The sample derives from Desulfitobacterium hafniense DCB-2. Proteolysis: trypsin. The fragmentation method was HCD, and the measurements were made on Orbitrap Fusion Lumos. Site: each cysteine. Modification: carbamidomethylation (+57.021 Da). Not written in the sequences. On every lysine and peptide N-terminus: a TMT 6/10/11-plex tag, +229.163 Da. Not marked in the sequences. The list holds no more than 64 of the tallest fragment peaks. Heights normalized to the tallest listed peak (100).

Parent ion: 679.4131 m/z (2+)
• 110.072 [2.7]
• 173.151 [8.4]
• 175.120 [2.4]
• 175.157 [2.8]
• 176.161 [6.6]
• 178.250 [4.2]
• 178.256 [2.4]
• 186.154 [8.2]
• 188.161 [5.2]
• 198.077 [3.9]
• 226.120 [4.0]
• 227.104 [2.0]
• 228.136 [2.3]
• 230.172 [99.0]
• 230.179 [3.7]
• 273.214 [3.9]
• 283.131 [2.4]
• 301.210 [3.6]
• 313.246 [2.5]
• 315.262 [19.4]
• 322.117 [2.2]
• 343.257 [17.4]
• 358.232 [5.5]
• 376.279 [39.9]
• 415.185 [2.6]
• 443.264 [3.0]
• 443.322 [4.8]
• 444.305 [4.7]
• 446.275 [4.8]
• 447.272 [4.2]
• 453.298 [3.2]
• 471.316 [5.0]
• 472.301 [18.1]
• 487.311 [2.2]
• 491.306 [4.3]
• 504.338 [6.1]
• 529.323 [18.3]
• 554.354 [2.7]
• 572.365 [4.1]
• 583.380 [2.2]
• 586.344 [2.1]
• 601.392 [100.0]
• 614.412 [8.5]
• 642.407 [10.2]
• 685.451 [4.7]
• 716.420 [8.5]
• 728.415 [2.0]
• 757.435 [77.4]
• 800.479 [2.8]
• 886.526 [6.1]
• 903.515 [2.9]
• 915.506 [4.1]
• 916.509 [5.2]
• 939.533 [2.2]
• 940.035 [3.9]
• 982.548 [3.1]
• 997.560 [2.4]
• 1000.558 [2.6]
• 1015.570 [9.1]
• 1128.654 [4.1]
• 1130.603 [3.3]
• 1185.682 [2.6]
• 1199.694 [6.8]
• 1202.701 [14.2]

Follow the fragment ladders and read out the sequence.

The precursor's neutral mass is 1356.812 Da, given m/z 679.4131 and charge 2+.

From a start of water plus a proton (19.018), the y ions read from the C-terminal end:
y1 376.279: +357.261 = K(+229.16)
y2 504.338: +128.059 = Q
y3 601.392: +97.054 = P
y4 716.420: +115.028 = D
y6 886.526: +170.106 = tentatively A + V, or G + L/I, order unknown
y7 1015.570: +129.044 = E
End of the y ladder to MH+: 342.25 = L/I with the terminal +229.16

For the b series, read from the N-terminus and start from a proton (1.007):
b1 343.257: +342.250 = L/I with the terminal +229.16
b2 472.301: +129.044 = E
b3 529.323: +57.022 = G
b4 642.407: +113.084 = L/I
b5 757.435: +115.028 = D
b7 982.548: +225.113 = tentatively P + Q, order unknown
From: last b ion; to: whole peptide (MH+ - H2O); difference: 357.26 = K(+229.16)

The peptide assignment is IEGIDPQK, for which the calculated mass is 1356.802 Da. The ladders do not distinguish L from I.

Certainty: near certain, 99%
Interpreted peaks:
y1	376.279
y2	504.338
y3	601.392
y4	716.420
y6	886.526
y7	1015.570
b1	343.257
b2	472.301
b3	529.323
b4	642.407
b5	757.435
b7	982.548
y2-NH3	487.311
y3-H2O	583.380
y7-H2O	997.560
a1	315.262
a2	444.305
a4	614.412
int. PQ	226.120
int. EGID	415.185
whole tag	230.172